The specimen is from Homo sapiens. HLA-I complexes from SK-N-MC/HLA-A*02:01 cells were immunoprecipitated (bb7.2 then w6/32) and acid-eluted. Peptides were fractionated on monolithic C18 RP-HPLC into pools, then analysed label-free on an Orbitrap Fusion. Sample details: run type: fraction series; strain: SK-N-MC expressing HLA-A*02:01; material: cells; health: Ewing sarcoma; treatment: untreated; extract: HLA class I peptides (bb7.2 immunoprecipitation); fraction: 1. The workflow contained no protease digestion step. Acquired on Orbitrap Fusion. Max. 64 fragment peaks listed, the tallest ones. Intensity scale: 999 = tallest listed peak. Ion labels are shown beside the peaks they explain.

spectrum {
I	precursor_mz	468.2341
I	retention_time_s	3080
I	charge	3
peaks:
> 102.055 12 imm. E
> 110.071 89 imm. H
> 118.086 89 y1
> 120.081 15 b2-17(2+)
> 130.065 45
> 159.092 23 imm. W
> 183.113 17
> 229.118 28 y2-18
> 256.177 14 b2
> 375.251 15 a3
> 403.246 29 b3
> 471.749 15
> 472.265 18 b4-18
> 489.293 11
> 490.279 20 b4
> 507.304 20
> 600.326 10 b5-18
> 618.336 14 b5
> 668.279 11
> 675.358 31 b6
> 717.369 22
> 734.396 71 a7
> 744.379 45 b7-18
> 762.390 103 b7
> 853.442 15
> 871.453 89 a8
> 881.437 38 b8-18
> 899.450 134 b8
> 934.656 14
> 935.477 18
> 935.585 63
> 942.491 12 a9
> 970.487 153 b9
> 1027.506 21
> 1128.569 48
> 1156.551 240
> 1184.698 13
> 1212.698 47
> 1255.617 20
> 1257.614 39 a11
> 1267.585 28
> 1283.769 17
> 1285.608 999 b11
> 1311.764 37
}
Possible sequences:
1. RVFSQGSHAWEV: high
Mass error: +1.1 ppm | Share of listed intensity explained: 74% | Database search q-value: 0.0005 | Protein match: E3 ubiquitin-protein ligase TRIM35 (TRIM35, Q9UPQ4) | Protein positions: 349-360 | Taxon: Homo sapiens | Measured neutral mass: 1401.680 Da